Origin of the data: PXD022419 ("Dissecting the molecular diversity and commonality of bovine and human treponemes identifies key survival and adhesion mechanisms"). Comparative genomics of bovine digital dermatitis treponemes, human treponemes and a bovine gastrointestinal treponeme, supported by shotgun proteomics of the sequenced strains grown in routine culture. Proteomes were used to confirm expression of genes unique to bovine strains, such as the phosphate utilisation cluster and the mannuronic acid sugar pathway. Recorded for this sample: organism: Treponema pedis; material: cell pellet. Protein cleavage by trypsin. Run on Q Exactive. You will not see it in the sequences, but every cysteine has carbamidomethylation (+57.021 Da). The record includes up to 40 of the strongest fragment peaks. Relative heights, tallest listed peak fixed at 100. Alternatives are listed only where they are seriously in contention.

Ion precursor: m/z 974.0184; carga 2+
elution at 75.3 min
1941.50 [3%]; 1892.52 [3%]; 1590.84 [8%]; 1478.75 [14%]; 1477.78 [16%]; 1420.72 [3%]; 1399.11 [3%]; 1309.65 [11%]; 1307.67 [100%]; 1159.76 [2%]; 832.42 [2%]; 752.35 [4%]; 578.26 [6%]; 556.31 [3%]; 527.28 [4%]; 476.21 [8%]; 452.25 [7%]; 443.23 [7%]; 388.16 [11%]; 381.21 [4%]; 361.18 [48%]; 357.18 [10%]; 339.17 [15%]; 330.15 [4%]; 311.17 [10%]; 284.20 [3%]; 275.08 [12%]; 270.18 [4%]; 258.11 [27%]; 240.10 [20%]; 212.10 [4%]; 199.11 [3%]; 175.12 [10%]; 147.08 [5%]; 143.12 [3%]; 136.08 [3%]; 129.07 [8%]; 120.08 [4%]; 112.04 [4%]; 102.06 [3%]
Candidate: EQVLGLPTMLIYIDGER, 0.99
Molecular formula: C87H143N21O27S | Theoretical neutral mass: 1946.0183 Da | Precursor mass error: +2.0 ppm | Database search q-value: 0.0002 | Neutral mass: 1946.022 Da
Marked peaks: y1 = 175.12 | y3 = 361.18 | y4 = 476.21 | y6 = 752.35 | y11 = 1307.67 | y13 = 1477.78 | y14 = 1590.84 | b2 = 258.11 | b3 = 357.18 | b5 = 527.28 | b2-H2O = 240.10 | b3-H2O = 339.17 | b4-H2O = 452.25 | a1 = 102.06 | internal PT = 199.11 | internal VLG = 270.18 | internal LGL = 284.20 | internal PTM = 330.15 | internal LPTM = 443.23 | Y immonium = 136.08